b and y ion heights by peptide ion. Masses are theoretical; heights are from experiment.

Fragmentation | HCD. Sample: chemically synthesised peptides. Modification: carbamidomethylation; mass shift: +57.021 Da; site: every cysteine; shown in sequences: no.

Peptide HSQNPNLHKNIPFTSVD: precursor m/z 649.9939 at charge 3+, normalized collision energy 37
134.0448=13.6 "y1"
225.0982=100.0 "b2"
233.1132=52.7 "y2"
339.6513=6.5 "b6^2"
353.1568=18.3 "b3"
421.1929=5.2 "y4"
464.7228=15.3 "b8^2"
467.1997=74.8 "b4"
528.7703=6.6 "b9^2"
568.2613=4.3 "y5"
585.7917=45.6 "b10^2"
642.3338=35.2 "b11^2"
665.3141=5.6 "y6"
678.2954=26.9 "b6"
692.8646=5.4 "y12^2"
764.3944=7.8 "b13^2"
791.3795=44.6 "b7"
928.4384=36.7 "b8"
1170.5763=6.6 "b10"
1283.6604=5.9 "b11"

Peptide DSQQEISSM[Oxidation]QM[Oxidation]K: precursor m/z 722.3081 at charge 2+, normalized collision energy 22
147.1128=7.8 "y1"
203.0663=2.1 "b2"
294.1482=6.6 "y2"
331.1248=9.2 "b3"
422.2068=10.0 "y3"
459.1834=20.0 "b4"
557.2494=9.4 "y9^2"
569.2422=9.8 "y4"
588.2260=43.0 "b5"
621.2787=24.6 "y10^2"
656.2742=34.7 "y5"
664.7947=6.0 "y11^2"
701.3101=40.7 "b6"
743.3062=100.0 "y6"
788.3421=11.8 "b7"
856.3903=49.5 "y7"
875.3741=4.1 "b8"
985.4329=34.7 "y8"
1022.4095=2.7 "b9"
1113.4915=19.7 "y9"
1297.5035=5.5 "b11"

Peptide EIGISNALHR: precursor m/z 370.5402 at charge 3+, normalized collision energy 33
156.5926=4.2 "y2^2"
175.1190=100.0 "y1"
213.1346=2.1 "y3^2"
243.1339=3.6 "b2"
248.6532=9.0 "y4^2"
305.6746=9.5 "y5^2"
312.1779=55.2 "y2"
349.1906=20.3 "y6^2"
425.2619=49.9 "y3"
434.2434=5.1 "y8^2"
496.2990=62.3 "y4"
610.3420=28.9 "y5"
697.3740=99.1 "y6"
867.4796=2.2 "y8"

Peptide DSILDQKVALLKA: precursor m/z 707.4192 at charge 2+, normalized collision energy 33
203.0663=25.5 "b2"
218.1499=100.0 "y2"
316.1503=47.5 "b3"
331.2340=22.7 "y3"
400.7111=1.1 "b7^2"
429.2344=15.8 "b4"
435.7922=2.8 "y8^2"
444.3181=10.7 "y4"
450.2453=3.1 "b8^2"
485.7638=3.2 "b9^2"
493.3057=7.3 "y9^2"
515.3552=16.5 "y5"
542.3058=9.6 "b10^2"
544.2613=8.9 "b5"
549.8477=19.4 "y10^2"
606.3897=10.1 "y11^2"
614.4236=10.3 "y6"
649.9058=5.1 "y12^2"
672.3199=7.7 "b6"
742.5186=9.7 "y7"
800.4149=5.5 "b7"
870.5771=10.8 "y8"
899.4833=12.9 "b8"
970.5204=20.8 "b9"
985.6041=29.7 "y9"
1083.6045=15.7 "b10"
1098.6881=19.7 "y10"
1196.6885=7.4 "b11"
1211.7722=1.1 "y11"

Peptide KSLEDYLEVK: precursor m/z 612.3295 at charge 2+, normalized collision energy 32
147.1128=72.6 "y1"
216.1343=17.2 "b2"
246.1812=100.0 "y2"
329.2183=6.7 "b3"
368.6792=0.8 "b6^2"
375.2238=22.1 "y3"
425.2213=1.1 "b7^2"
458.2609=7.0 "b4"
488.3079=14.4 "y4"
489.7426=1.3 "b8^2"
504.7661=0.8 "y8^2"
548.2820=0.3 "y9^2"
573.2878=16.6 "b5"
651.3712=29.0 "y5"
736.3512=18.2 "b6"
766.3981=23.1 "y6"
849.4352=18.9 "b7"
895.4407=27.3 "y7"
978.4778=43.9 "b8"
1008.5248=36.4 "y8"
1077.5463=19.3 "b9"
1095.5569=77.8 "y9"

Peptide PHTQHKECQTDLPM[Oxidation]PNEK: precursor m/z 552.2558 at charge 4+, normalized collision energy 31
147.1128=4.7 "y1"
235.1190=30.6 "b2"
244.1292=4.1 "y4^2"
276.1554=5.4 "y2"
301.1457=0.6 "b5^2"
336.1666=1.1 "b3"
365.1932=0.9 "b6^2"
366.1733=96.3 "y6^2"
390.1983=6.5 "y3"
416.5244=2.9 "b10^3"
422.7153=2.7 "y7^2"
429.7145=0.9 "b7^2"
454.8667=31.7 "b11^3"
464.2252=3.5 "b4"
487.2511=100.0 "y4"
492.5614=6.1 "b12^3"
509.7298=2.9 "b8^2"
524.9123=2.4 "b13^3"
573.7591=6.4 "b9^2"
601.2841=7.1 "b5"
624.2830=10.3 "b10^2"
624.2856=10.3 "y15^3"
634.2865=16.2 "y5"
674.7972=2.3 "y11^2"
681.7964=88.7 "b11^2"
731.3392=78.8 "y6"
738.3384=51.1 "b12^2"
844.4233=4.1 "y7"
959.4503=2.4 "y8"

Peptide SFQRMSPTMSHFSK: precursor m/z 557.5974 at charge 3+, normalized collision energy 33
147.1128=23.6 "y1"
234.1448=21.0 "y2"
235.1077=19.0 "b2"
259.6397=5.1 "y4^2"
260.1373=13.0 "b4^2"
303.1557=8.5 "y5^2"
325.6576=5.6 "b5^2"
368.6760=6.6 "y6^2"
369.1736=17.0 "b6^2"
381.2133=34.4 "y3"
417.7000=7.2 "b7^2"
419.1998=2.0 "y7^2"
467.7262=27.4 "y8^2"
468.2238=16.0 "b8^2"
511.2422=4.0 "y9^2"
518.2722=24.3 "y4"
519.2674=31.1 "b4"
605.3042=56.6 "y5"
645.7896=13.7 "b11^2"
650.3079=22.3 "b5"
654.8130=10.6 "y11^2"
718.8423=67.2 "y12^2"
719.3237=64.0 "b12^2"
736.3447=54.1 "y6"
737.3399=100.0 "b6"
762.8398=3.6 "b13^2"
792.3765=11.1 "y13^2"
837.3923=35.4 "y7"
934.4451=33.4 "y8"
935.4404=35.3 "b8"
1021.4772=3.6 "y9"
1066.4808=5.5 "b9"
1153.5128=9.4 "b10"

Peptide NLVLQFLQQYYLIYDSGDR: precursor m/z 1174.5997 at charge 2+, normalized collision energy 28
175.1190=11.9 "y1"
228.1343=63.6 "b2"
327.2027=75.2 "b3"
434.1994=55.8 "y4"
549.2263=41.7 "y5"
712.2897=100.0 "y6"
715.4138=20.9 "b6"
825.3737=48.5 "y7"
938.4578=68.7 "y8"
1101.5211=58.2 "y9"
1264.5845=44.5 "y10"
1392.6431=60.3 "y11"
1520.7015=35.0 "y12"
1633.7856=16.5 "y13"

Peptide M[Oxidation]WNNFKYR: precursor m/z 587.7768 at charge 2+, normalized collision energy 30
175.1190=35.4 "y1"
334.1220=21.5 "b2"
338.1823=34.0 "y2"
421.2194=13.3 "y6^2"
448.1649=7.7 "b3"
466.2773=21.9 "y3"
514.2590=16.5 "y7^2"
613.3456=27.3 "y4"
709.2762=6.5 "b5"
727.3886=39.1 "y5"
841.4315=100.0 "y6"
1000.4346=3.0 "b7"
1027.5109=19.6 "y7"

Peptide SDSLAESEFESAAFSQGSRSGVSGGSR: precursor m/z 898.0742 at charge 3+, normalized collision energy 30
175.1190=15.2 "y1"
203.0663=8.0 "b2"
290.0983=27.2 "b3"
403.1823=6.8 "b4"
474.2195=9.1 "b5"
603.2620=8.7 "b6"
684.8344=12.4 "y14^2"
720.3529=13.2 "y15^2"
799.3875=30.2 "y17^2"
863.9088=29.6 "y18^2"
937.4430=58.1 "y19^2"
1001.9643=26.5 "y20^2"
1045.4803=80.4 "y21^2"
1110.0016=66.8 "y22^2"
1145.5201=100.0 "y23^2"
1202.0623=10.6 "y24^2"

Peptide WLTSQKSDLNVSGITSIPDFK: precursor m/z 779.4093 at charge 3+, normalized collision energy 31
147.1128=10.2 "y1"
294.1812=31.2 "y2"
300.1707=25.4 "b2"
401.2183=8.6 "b3"
488.2504=7.2 "b4"
506.2609=100.0 "y4"
587.2986=13.1 "b10^2"
616.3090=4.4 "b5"
619.3450=8.5 "y5"
636.8328=5.8 "b11^2"
706.3770=21.4 "y6"
807.4247=41.9 "y7"
920.5088=7.6 "y8"
946.4629=6.0 "b8"
977.5302=26.5 "y9"
1019.0286=9.7 "y19^2"
1059.5470=8.5 "b9"
1064.5623=40.6 "y10"
1163.6306=5.1 "y11"
1173.5898=16.9 "b10"

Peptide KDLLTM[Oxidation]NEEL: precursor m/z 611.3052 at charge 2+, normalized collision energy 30
132.1019=99.5 "y1"
244.1292=49.6 "b2"
261.1445=16.5 "y2"
357.2133=58.3 "b3"
416.7153=15.3 "b7^2"
470.2973=100.0 "b4"
481.2366=48.7 "b8^2"
504.2300=8.0 "y4"
545.7579=5.9 "b9^2"
571.3450=36.1 "b5"
651.2654=6.5 "y5"
718.3804=45.7 "b6"
752.3131=14.1 "y6"
832.4233=43.1 "b7"
961.4659=82.2 "b8"
1090.5085=66.6 "b9"

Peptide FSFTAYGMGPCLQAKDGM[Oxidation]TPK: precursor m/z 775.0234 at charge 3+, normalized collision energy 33
147.1128=26.4 "y1"
235.1077=77.6 "b2"
244.1656=87.7 "y2"
345.2133=18.0 "y3"
483.2238=11.5 "b4"
549.2701=42.5 "y5"
554.2609=7.8 "b5"
664.2971=28.4 "y6"
681.3312=46.6 "y12^2"
709.8420=100.0 "y13^2"
792.3920=23.0 "y7"
803.8729=96.5 "y15^2"
863.4291=47.0 "y8"
885.4046=54.0 "y16^2"
920.9232=29.3 "y17^2"
971.4470=10.1 "y18^2"
991.4877=21.5 "y9"
1361.6552=9.1 "y12"

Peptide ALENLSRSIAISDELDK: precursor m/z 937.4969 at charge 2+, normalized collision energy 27
147.1128=67.7 "y1"
185.1284=11.1 "b2"
262.1397=87.2 "y2"
375.2238=50.0 "y3"
504.2664=59.6 "y4"
528.2958=8.2 "b10^2"
541.2980=5.3 "b5"
584.8379=11.0 "b11^2"
619.2933=11.5 "y5"
685.8674=5.4 "b13^2"
706.3254=96.4 "y6"
723.8936=3.6 "y13^2"
750.3887=5.2 "b14^2"
780.9150=32.6 "y14^2"
784.4312=12.7 "b7"
819.4094=28.8 "y7"
845.4363=13.9 "y15^2"
871.4632=8.1 "b8"
890.4465=35.9 "y8"
984.5472=47.8 "b9"
1003.5306=7.1 "y9"
1055.5844=43.5 "b10"
1090.5626=13.3 "y10"
1168.6685=100.0 "b11"
1255.7004=17.9 "b12"
1333.6958=12.5 "y12"
1370.7274=63.6 "b13"
1499.7700=44.4 "b14"
1612.8541=35.3 "b15"
1727.8810=49.7 "b16"